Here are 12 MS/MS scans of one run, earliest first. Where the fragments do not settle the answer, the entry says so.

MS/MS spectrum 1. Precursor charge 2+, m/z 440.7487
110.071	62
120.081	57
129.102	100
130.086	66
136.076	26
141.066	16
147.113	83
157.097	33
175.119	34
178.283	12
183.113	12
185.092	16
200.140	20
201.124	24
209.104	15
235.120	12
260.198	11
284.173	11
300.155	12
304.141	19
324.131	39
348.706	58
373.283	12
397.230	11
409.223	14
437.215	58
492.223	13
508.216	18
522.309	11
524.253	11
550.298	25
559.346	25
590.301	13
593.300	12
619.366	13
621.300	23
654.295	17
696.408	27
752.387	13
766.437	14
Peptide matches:
1. SPHADILK, probability 0.90
Calculated monoisotopic mass: 879.4814 Da; Observed mass: 879.483 Da
Matched peaks: 147.113 [y(1)]; 260.198 [y(2)]; 373.283 [y(3)]; 559.346 [y(5)]; 696.408 [y(6)]; 348.706 [y(6) 2+]; 397.230 [y(7) 2+]; 185.092 [b(2)]; 508.216 [b(5)]; 621.300 [b(6)]; 129.102 [y(1)-H2O]; 130.086 [y(1)-NH3]; 304.141 [b(3)-H2O]; 157.097 [a(2)]; 209.104 [internal-HA]; 235.120 [internal-PH]; 300.155 [internal-ADI]; 324.131 [internal-HAD]; 437.215 [internal-HADI]; 110.071 [imm(H)]

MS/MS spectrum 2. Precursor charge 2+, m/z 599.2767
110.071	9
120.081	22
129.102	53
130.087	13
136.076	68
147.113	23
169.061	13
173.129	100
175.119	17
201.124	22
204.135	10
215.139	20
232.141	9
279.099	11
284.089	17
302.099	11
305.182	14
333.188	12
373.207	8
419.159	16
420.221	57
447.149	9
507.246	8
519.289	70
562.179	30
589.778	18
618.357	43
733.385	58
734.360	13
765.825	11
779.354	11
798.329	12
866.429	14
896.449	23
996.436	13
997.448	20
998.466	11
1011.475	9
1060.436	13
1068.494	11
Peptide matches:
1. EGDYDVVSGTR, probability 0.99
Calculated monoisotopic mass: 1196.5309 Da; Observed mass: 1196.539 Da
Matched peaks: 175.119 [y(1)]; 333.188 [y(3)]; 420.221 [y(4)]; 519.289 [y(5)]; 618.357 [y(6)]; 733.385 [y(7)]; 896.449 [y(8)]; 1011.475 [y(9)]; 1068.494 [y(10)]; 302.099 [b(3)]; 169.061 [b(2)-H2O]; 284.089 [b(3)-H2O]; 447.149 [b(4)-H2O]; 562.179 [b(5)-H2O]; 279.099 [internal-DY]; 136.076 [imm(Y)]

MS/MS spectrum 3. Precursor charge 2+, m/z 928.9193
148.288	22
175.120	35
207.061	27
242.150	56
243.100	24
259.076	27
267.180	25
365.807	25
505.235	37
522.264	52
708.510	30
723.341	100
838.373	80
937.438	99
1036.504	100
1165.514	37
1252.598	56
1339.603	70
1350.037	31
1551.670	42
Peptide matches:
1. IQEM(+15.99)SSEVVDSNPYSR, probability 0.99
Calculated monoisotopic mass: 1855.8258 Da; Observed mass: 1855.824 Da
Matched peaks: 175.120 [y(1)]; 522.264 [y(4)]; 723.341 [y(6)]; 838.373 [y(7)]; 937.438 [y(8)]; 1036.504 [y(9)]; 1252.598 [y(11)]; 1339.603 [y(12)]; 242.150 [b(2)]; 505.235 [y(4)-NH3]

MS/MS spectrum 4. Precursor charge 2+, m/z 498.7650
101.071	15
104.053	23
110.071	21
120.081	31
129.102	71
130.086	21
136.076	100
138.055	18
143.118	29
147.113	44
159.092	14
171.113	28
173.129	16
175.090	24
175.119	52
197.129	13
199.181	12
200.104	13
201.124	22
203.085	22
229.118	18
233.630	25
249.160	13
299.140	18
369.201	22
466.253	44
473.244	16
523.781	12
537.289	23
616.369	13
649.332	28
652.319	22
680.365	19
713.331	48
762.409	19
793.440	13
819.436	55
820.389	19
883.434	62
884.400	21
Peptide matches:
1. IGLGNM(+15.99)TFK, probability 0.75
2. none of these, probability 0.25
Observed mass: 995.515 Da
Matched peaks: 147.113 [y(1)]; 713.331 [y(6)]; 883.434 [y(8)]; 171.113 [b(2)]; 129.102 [y(1)-H2O]; 130.086 [y(1)-NH3]; 649.332 [y(6)-CH4SO]; 762.409 [y(7)-CH4SO]; 819.436 [y(8)-CH4SO]; 143.118 [a(2)]; 104.053 [imm(M)]; 120.081 [imm(F)]

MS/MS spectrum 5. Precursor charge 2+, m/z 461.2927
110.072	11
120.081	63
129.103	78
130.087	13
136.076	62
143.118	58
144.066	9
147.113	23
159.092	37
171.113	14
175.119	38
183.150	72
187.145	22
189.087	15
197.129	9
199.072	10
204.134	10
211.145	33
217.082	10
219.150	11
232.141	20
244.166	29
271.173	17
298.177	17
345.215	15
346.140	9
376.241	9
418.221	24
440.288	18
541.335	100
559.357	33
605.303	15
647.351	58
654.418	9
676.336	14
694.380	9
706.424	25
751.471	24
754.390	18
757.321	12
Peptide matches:
1. GIPLPVTPK, probability 0.99
Calculated monoisotopic mass: 920.5695 Da; Observed mass: 920.571 Da
Matched peaks: 147.113 [y(1)]; 244.166 [y(2)]; 345.215 [y(3)]; 541.335 [y(5)]; 271.173 [y(5) 2+]; 654.418 [y(6)]; 751.471 [y(7)]; 376.241 [y(7) 2+]; 171.113 [b(2)]; 129.103 [y(1)-H2O]; 130.087 [y(1)-NH3]; 559.357 [b(6)-H2O]; 143.118 [a(2)]; 298.177 [internal-PVT]

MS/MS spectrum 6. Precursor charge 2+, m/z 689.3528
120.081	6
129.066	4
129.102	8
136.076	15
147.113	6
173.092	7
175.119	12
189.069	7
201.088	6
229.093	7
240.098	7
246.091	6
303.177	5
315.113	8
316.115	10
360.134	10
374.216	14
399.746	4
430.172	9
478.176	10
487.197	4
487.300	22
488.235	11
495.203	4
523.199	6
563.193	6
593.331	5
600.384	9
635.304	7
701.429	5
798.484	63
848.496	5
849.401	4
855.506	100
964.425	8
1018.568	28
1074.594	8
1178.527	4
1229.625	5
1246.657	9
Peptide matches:
1. MGGNYGPTILAQR, probability 0.99
Calculated monoisotopic mass: 1376.6871 Da; Observed mass: 1376.691 Da
Matched peaks: 175.119 [y(1)]; 303.177 [y(2)]; 374.216 [y(3)]; 487.300 [y(4)]; 600.384 [y(5)]; 701.429 [y(6)]; 798.484 [y(7)]; 399.746 [y(7) 2+]; 855.506 [y(8)]; 1018.568 [y(9)]; 1246.657 [y(12)]; 189.069 [b(2)]; 246.091 [b(3)]; 360.134 [b(4)]; 523.199 [b(5)]; 1229.625 [y(12)-NH3]; 563.193 [b(6)-NH3]; 495.203 [a(5)]; 229.093 [internal-GGN]; 136.076 [imm(Y)]

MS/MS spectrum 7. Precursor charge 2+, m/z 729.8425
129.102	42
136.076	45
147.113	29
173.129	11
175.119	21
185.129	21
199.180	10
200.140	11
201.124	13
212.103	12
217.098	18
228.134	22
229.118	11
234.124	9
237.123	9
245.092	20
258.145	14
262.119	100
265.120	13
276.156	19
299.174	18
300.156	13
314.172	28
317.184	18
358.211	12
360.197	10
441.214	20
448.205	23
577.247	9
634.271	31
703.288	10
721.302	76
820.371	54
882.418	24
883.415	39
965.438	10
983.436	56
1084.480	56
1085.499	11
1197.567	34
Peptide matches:
1. FNLTYVSGEGDEK, probability 0.99
Calculated monoisotopic mass: 1457.6674 Da; Observed mass: 1457.670 Da
Matched peaks: 147.113 [y(1)]; 276.156 [y(2)]; 448.205 [y(4)]; 577.247 [y(5)]; 634.271 [y(6)]; 721.302 [y(7)]; 820.371 [y(8)]; 983.436 [y(9)]; 1084.480 [y(10)]; 1197.567 [y(11)]; 262.119 [b(2)]; 129.102 [y(1)-H2O]; 258.145 [y(2)-H2O]; 703.288 [y(7)-H2O]; 245.092 [b(2)-NH3]; 234.124 [a(2)]; 200.140 [internal-NL-CO]; 228.134 [internal-NL]; 237.123 [internal-TY-CO]; 265.120 [internal-TY]; 136.076 [imm(Y)]

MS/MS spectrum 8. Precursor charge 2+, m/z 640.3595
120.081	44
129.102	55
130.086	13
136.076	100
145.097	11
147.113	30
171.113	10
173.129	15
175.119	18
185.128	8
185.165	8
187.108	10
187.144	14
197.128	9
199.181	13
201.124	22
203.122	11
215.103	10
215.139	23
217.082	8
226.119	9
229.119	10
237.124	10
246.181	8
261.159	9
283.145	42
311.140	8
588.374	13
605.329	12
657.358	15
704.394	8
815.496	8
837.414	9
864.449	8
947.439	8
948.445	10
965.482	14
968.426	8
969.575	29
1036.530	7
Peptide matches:
1. YFGPNLLQTVK, probability 0.99
Calculated monoisotopic mass: 1278.6972 Da; Observed mass: 1278.704 Da
Matched peaks: 147.113 [y(1)]; 246.181 [y(2)]; 588.374 [y(5)]; 815.496 [y(7)]; 969.575 [y(9)]; 311.140 [b(2)]; 129.102 [y(1)-H2O]; 130.086 [y(1)-NH3]; 283.145 [a(2)]; 173.129 [internal-TV-CO]; 201.124 [internal-TV]; 120.081 [imm(F)]; 136.076 [imm(Y)]

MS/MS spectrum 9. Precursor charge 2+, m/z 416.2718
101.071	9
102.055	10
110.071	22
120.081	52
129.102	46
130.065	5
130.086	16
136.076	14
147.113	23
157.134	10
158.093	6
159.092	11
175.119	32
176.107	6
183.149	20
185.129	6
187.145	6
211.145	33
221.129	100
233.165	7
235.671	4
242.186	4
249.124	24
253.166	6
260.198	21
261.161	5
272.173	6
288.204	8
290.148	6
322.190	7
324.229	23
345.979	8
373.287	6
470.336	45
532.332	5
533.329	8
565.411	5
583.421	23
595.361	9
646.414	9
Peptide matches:
1. TFLPLIK, probability 0.98
Calculated monoisotopic mass: 830.5266 Da; Observed mass: 830.529 Da
Matched peaks: 147.113 [y(1)]; 260.198 [y(2)]; 373.287 [y(3)]; 470.336 [y(4)]; 235.671 [y(4) 2+]; 583.421 [y(5)]; 249.124 [b(2)]; 129.102 [y(1)-H2O]; 130.086 [y(1)-NH3]; 242.186 [y(2)-H2O]; 221.129 [a(2)]; 183.149 [internal-LP-CO]; 211.145 [internal-LP]; 233.165 [internal-FL-CO]; 261.161 [internal-FL]; 324.229 [internal-LPL]; 120.081 [imm(F)]

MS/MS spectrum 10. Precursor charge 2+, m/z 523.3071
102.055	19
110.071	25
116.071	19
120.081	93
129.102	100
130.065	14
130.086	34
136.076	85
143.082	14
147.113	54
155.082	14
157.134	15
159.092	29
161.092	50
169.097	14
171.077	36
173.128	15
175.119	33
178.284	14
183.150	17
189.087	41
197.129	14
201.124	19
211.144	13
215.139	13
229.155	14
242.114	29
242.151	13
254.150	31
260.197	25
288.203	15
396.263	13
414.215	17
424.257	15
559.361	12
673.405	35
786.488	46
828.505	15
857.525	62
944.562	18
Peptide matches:
1. TSALNWLIK, probability 0.99
Calculated monoisotopic mass: 1044.5968 Da; Observed mass: 1044.600 Da
Matched peaks: 147.113 [y(1)]; 260.197 [y(2)]; 559.361 [y(4)]; 673.405 [y(5)]; 786.488 [y(6)]; 857.525 [y(7)]; 944.562 [y(8)]; 189.087 [b(2)]; 129.102 [y(1)-H2O]; 130.086 [y(1)-NH3]; 171.077 [b(2)-H2O]; 242.114 [b(3)-H2O]; 161.092 [a(2)]; 414.215 [internal-LNW]; 159.092 [imm(W)]

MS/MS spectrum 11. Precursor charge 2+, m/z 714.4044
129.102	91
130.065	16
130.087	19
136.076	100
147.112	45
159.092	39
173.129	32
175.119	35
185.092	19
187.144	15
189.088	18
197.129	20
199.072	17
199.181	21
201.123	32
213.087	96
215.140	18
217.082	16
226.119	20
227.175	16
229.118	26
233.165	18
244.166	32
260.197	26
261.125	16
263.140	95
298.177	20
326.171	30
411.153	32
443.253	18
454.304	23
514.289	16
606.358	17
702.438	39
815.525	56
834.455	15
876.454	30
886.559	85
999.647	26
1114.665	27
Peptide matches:
1. ESPDIALTLDILK, probability 0.99
Calculated monoisotopic mass: 1426.7919 Da; Observed mass: 1426.794 Da
Matched peaks: 147.112 [y(1)]; 260.197 [y(2)]; 702.438 [y(6)]; 815.525 [y(7)]; 886.559 [y(8)]; 999.647 [y(9)]; 1114.665 [y(10)]; 606.358 [y(11) 2+]; 217.082 [b(2)]; 129.102 [y(1)-H2O]; 130.087 [y(1)-NH3]; 199.072 [b(2)-H2O]; 411.153 [b(4)-H2O]; 189.088 [a(2)]; 326.171 [internal-PDI]; 443.253 [internal-LTLD]

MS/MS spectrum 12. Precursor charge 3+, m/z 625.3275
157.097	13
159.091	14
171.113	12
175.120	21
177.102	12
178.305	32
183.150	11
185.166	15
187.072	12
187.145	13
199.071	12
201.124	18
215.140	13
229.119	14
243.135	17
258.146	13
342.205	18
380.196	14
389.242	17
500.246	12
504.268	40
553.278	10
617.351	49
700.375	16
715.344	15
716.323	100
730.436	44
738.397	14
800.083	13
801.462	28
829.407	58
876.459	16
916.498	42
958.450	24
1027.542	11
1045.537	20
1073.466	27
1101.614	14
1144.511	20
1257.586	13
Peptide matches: no peptide assigned
Observed mass: 1872.961 Da

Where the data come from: Sample details: organism: Pseudodiploria clivosa; material: coral nubbin (tissue with skeleton). Proteins were digested with trypsin. Instrument for these spectra: Orbitrap Fusion Lumos.